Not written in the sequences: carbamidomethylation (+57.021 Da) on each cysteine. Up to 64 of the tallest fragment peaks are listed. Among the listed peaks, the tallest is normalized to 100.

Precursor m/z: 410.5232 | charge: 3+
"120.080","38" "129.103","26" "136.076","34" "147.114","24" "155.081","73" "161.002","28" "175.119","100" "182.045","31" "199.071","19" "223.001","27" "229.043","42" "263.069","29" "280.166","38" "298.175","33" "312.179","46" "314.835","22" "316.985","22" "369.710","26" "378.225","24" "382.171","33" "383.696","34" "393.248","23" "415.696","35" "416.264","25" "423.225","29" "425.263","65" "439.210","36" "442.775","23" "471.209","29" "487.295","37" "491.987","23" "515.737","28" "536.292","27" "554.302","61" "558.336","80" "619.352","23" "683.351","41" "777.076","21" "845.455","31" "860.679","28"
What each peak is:
y1	175.119
y2	312.179
y3	425.263
y4	554.302
y5	683.351
y6++	415.696
y8++	515.737
y4-H2O	536.292
y6-CH4SO++	383.696
y7-H2O++	471.209
b4-H2O	382.171
Candidate peptides: {"QAAEM(ox)EELHR": "99%"}
Modified residues: oxidation on M5 | Molecular formula: C49H80N16O19S | Theoretical neutral mass: 1228.5506 Da | Share of listed intensity explained: 35% | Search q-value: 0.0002

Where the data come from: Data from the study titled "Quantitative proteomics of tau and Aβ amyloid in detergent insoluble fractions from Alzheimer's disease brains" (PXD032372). The sample was taken from Homo sapiens. Sarkosyl-insoluble pellets from frontal cortex of Alzheimer's disease brains were analysed by quantitative proteomics to measure amyloid-beta and tau peptides and their modifications. All runs are from AD brains; there is no control group. Conditions of this sample: material: frontal cortex; clinical group: Alzheimer's disease. The proteins had been digested by trypsin. Which instrument and fragmentation? Orbitrap Eclipse and HCD.